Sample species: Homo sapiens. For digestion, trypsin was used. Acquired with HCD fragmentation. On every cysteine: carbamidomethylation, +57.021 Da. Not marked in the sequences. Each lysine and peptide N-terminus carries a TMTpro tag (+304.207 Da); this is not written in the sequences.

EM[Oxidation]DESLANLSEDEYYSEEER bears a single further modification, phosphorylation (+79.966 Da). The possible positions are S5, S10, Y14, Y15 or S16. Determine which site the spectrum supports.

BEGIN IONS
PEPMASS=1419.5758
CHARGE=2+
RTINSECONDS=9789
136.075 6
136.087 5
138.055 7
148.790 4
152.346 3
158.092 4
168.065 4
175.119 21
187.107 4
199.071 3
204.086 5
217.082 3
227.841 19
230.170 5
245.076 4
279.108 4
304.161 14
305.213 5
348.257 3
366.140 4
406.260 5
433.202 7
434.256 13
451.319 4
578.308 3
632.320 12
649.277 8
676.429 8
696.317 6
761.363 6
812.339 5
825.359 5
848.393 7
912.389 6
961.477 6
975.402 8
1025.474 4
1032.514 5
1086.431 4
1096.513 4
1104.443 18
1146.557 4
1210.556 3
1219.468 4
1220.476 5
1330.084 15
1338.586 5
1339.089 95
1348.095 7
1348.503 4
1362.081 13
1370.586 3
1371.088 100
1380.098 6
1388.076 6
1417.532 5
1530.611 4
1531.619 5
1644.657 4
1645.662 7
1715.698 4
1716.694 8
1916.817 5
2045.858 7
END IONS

Modification at S10 explains y7 at 975.402, y8 at 1104.443 and y9 at 1219.468; modification at Y14 does not. Supporting ion data: b5 at 912.389, b6 at 1025.474 and b7 at 1096.513. Fit: S10, not S5. Modification at S10 explains y6 at 812.339, y7 at 975.402 and y8 at 1104.443; modification at Y15 does not. The modified site is S10, giving EM[Oxidation]DESLANLS[Phospho]EDEYYSEEER.

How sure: confident
Identified fragments: immonium Y 136.08, y1-NH3 158.09, y1 175.12, y2 304.16, tag ion 305.21, a1 406.26, y3 433.20, b1 434.26, b3-CH4SO 632.32, y5 649.28, b3 696.32, b4-CH4SO 761.36, y6 812.34, b4 825.36, b5-CH4SO 848.39, b5 912.39, b6-CH4SO 961.48, y7 975.40, b6 1025.47, b7-CH4SO 1032.51, y8-H2O 1086.43, b7 1096.51, y8 1104.44, b8-CH4SO 1146.56, b8 1210.56, y9 1219.47, y9+i 1220.48, y10 1348.50, p-H3PO4²⁺ 1370.59, y11-H3PO4 1417.53, y12-H3PO4 1530.61, y12-H3PO4+i 1531.62, y13-H3PO4 1644.66, y13-H3PO4+i 1645.66, y14-H3PO4 1715.70, b12-H2O 1716.69